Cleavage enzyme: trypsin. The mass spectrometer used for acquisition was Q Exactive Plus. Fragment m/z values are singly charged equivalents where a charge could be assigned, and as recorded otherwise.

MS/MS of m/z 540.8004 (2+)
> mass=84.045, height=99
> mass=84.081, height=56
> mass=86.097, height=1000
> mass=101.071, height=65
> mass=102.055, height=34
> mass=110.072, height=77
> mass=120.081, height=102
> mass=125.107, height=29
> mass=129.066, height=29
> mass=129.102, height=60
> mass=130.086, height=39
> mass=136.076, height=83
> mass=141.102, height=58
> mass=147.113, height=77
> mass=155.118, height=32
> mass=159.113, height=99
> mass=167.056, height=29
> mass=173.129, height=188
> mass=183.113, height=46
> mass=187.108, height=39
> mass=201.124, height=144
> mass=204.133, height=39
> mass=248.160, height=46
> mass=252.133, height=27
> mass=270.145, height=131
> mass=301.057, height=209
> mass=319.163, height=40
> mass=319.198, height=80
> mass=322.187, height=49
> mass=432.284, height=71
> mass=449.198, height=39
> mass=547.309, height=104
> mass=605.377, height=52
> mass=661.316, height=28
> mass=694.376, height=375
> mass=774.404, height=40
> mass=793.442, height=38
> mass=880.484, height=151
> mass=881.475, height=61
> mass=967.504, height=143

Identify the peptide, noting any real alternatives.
{"LSSVFDIATK": "99%"}

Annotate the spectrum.
* 86.097 = imm L/I
* 694.376 = y6
* 173.129 = a2
* 880.484 = y8
* 201.124 = b2
* 967.504 = y9
* 270.145 = b3-H2O
* 547.309 = y5
* 120.081 = imm F
* 159.113 = int(SV-CO)
* 319.198 = y3
* 147.113 = y1
* 432.284 = y4
* 129.102 = y1-H2O
* 84.081 = imm K-NH3
* 183.113 = b2-H2O
* 248.160 = y2
* 130.086 = y1-NH3
* 187.108 = int(SV)
* 793.442 = y7

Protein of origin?
TonB-dependent Receptor Plug Domain (SAMN05444388_101504, A0A1M5GPF1), residues 362 to 371.